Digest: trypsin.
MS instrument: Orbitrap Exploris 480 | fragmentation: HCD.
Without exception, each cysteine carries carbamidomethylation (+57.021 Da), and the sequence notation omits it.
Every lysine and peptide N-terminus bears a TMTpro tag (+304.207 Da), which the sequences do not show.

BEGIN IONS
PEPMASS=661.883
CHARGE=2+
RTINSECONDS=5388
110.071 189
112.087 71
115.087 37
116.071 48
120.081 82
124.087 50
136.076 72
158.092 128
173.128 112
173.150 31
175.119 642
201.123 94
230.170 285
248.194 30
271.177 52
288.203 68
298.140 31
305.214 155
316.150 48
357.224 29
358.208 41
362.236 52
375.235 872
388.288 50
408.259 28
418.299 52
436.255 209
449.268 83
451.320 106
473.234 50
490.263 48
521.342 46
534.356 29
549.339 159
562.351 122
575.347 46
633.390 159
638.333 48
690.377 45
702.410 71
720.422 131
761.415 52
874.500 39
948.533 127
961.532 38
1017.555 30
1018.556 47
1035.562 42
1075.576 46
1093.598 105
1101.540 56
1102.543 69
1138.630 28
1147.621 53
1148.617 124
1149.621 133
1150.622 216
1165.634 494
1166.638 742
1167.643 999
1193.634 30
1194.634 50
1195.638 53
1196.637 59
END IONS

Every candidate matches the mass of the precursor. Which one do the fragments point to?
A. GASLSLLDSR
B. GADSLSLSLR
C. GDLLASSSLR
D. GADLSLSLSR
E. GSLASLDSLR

Answer: E, GSLASLDSLR.

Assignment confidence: 99%
Explained peaks:
y_1 175.119
y_2 288.203
y_3 375.235
y_4 490.263
y_6 690.377
y_7 761.415
y_8 874.500
y_9 961.532
b_1 362.236
b_2 449.268
b_3 562.351
b_4 633.390
b_5 720.422
b_7 948.533
b_8 1035.562
y_1-17 158.092
y_2-17 271.177
y_3-18 357.224
y_3-17 358.208
y_4-17 473.234
b_5-18 702.410
b_8-18 1017.555
a_3 534.356
int(SLD-18) 298.140
int(SLD) 316.150
R-17 immonium 112.087
whole tag 305.214